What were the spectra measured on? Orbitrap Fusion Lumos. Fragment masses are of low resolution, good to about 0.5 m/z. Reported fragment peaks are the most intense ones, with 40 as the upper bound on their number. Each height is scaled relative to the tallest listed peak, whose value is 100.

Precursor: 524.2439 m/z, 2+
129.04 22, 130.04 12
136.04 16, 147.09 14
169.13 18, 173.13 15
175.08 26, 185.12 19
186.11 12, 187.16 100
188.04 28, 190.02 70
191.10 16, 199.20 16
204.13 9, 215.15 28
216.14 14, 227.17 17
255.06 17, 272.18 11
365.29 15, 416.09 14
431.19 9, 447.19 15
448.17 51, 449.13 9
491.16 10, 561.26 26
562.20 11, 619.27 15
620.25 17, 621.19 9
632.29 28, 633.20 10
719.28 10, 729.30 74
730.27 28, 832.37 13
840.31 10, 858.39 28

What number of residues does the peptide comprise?
It contains 9 residues.

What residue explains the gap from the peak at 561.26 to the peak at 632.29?
Gap of 71.03 observed, consistent with residue mass 71.04 for alanine (A).

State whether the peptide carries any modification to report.
Yes, it carries acetylation on the N-terminus and oxidation on M1.

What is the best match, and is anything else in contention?
(+42.01)-M(+15.99)EPALGSER [near certain, 99%]

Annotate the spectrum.
175.08: y1; 190.02: b1; 365.29: y7^2+; 416.09: b3; 431.19: y4-NH3; 448.17: y4; 449.13: y4 isotope; 561.26: y5; 562.20: y5 isotope; 632.29: y6; 633.20: y6 isotope; 729.30: y7; 730.27: y7 isotope; 858.39: y8